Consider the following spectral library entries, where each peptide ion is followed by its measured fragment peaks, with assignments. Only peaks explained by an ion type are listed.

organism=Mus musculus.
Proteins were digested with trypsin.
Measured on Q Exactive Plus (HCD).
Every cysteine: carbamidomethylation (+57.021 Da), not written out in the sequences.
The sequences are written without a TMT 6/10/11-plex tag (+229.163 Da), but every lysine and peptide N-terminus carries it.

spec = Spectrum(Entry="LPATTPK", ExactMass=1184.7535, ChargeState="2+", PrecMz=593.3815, msms=[(141.102,3,"int. PA-CO"),(169.097,4,"int. PA"),(230.169,100,"tag ion"),(270.143,3,"int. PAT"),(315.258,36,"a(1)+"),(343.253,47,"b(1)+"),(376.274,8,"y(1)+"),(422.259,2,"y(6)++"),(440.306,2,"b(2)+"),(473.327,53,"y(2)+"),(511.343,2,"b(3)+"),(574.374,6,"y(3)+"),(612.390,4,"b(4)+"),(657.409,3,"y(4)-H2O+"),(675.421,7,"y(4)+"),(713.439,3,"b(5)+"),(746.458,3,"y(5)+"),(825.500,2,"y(6)-H2O+"),(843.510,33,"y(6)+")])
Confidence in the match: very strong, 99%

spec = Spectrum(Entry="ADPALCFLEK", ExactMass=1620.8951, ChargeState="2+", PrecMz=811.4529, msms=[(102.055,3,"imm E"),(120.081,19,"imm F"),(133.043,3,"imm C(cam)"),(230.169,100,"tag ion"),(273.211,8,"a(1)+"),(301.206,12,"b(1)+"),(376.274,52,"y(1)+"),(416.233,62,"b(2)+"),(505.316,9,"y(2)+"),(584.322,6,"b(4)+"),(618.401,6,"y(3)+"),(697.408,5,"b(5)+"),(765.472,4,"y(4)+"),(925.498,6,"y(5)+"),(1206.671,17,"y(8)+")])
Confidence in the match: very strong, 99%